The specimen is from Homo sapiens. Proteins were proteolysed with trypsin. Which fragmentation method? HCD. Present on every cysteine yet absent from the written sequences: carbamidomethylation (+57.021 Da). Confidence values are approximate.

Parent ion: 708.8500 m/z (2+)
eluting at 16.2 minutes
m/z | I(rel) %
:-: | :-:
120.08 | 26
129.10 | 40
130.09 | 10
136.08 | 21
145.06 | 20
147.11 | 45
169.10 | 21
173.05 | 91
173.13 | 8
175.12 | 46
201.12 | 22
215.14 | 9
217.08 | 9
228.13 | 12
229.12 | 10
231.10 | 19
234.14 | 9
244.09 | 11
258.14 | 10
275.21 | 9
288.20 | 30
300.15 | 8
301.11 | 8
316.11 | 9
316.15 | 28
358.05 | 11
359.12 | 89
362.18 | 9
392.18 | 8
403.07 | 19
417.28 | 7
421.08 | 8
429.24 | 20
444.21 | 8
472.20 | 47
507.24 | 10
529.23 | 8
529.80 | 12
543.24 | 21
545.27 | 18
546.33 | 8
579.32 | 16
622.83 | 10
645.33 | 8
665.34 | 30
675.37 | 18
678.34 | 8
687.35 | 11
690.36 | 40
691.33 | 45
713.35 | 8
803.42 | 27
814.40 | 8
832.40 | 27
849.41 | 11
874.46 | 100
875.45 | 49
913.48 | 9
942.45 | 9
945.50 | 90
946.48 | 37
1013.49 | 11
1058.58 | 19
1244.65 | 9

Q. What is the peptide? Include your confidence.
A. [+43.0058]-EADLAAQEEAAKK
Assignment confidence: confident
Could also be: n/a

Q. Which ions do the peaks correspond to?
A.
129.10	y1-H2O+
130.09	y1-NH3+
145.06	a1+
147.11	y1+
173.05	b1+
201.12	int(DL-CO)
229.12	int(DL)
244.09	b2+
275.21	y2+
300.15	int(ADL)
359.12	b3+
417.28	y4+
444.21	a4+
472.20	b4+
529.80	y10++
543.24	b5+
546.33	y5+
622.83	y12++
675.37	y6+
803.42	y7+
874.46	y8+
945.50	y9+
1058.58	y10+
1244.65	y12+

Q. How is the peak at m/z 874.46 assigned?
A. The signal at m/z 874.46 corresponds to y8+, namely the last 8 residues (AQEEAAKK), charge 1+.

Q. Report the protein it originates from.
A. Large ribosomal subunit protein uL11m (MRPL11, Q9Y3B7), residues 180 to 192.